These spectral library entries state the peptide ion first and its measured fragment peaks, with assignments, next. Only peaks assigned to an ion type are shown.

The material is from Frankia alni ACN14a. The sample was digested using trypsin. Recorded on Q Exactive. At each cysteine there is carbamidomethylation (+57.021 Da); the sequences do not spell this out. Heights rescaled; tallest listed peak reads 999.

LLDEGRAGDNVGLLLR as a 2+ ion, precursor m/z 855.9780
158.092,"38" (y1-NH3)
171.112,"36" (internal GL)
175.119,"331" (y1)
199.180,"101" (a2)
227.176,"57" (b2)
271.176,"75" (y2-NH3)
288.202,"36" (y2)
342.203,"27" (b3)
384.260,"39" (y3-NH3)
401.287,"29" (y3)
571.396,"60" (y5)
599.298,"44" (b12^2)
620.859,"324" (y12^2)
655.840,"34" (b13^2)
670.461,"27" (y6)
676.382,"60" (y13-H2O^2)
676.872,"27" (y13-NH3^2)
684.369,"62" (b6)
685.381,"999" (y13^2)
742.898,"87" (y14^2)
784.506,"474" (y7)
799.436,"33" (y15^2)
846.977,"141" (p-H2O^2)
847.469,"255" (p-NH3^2)
927.453,"412" (b9)
956.550,"85" (y9)
1027.593,"147" (y10)
1041.508,"37" (b10)
1140.560,"52" (b11)
1197.588,"75" (b12)
1223.692,"57" (y12-NH3)
1310.680,"76" (b13)
1423.771,"61" (b14)
1467.760,"57" (y14-NH3)
1508.838,"51" (a15)
1536.844,"95" (b15)
Confidence: almost certain, 99%